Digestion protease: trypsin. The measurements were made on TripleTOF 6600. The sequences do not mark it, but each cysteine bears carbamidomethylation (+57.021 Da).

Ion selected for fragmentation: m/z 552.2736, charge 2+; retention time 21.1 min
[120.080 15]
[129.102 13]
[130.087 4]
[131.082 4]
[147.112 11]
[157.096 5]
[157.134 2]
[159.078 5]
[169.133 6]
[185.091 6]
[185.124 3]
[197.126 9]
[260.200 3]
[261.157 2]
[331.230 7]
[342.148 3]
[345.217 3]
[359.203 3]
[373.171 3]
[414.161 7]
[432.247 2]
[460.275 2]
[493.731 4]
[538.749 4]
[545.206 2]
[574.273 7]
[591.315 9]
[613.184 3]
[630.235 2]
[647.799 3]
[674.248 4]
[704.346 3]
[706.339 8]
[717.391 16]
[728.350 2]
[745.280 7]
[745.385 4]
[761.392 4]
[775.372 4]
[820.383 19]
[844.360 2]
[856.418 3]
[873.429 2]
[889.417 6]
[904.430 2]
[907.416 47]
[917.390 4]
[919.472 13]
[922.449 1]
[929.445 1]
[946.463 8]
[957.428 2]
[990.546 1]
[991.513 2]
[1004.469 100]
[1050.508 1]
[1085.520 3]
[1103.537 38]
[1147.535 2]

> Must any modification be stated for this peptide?
No, none to report.

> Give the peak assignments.
147.112 → y1
260.200 → y2
331.230 → y3
460.275 → y4
591.315 → y5
706.339 → y6
820.383 → y7
907.416 → y8
1004.469 → y9
197.126 → b2
957.428 → b9
129.102 → y1-H2O
130.087 → y1-NH3
493.731 → y9-H2O++
169.133 → a2
1103.537 → precursor
157.096 → PS-CO internal
185.091 → PS internal
414.161 → PSND internal

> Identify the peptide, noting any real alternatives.
* VPSNDMEALK, 99%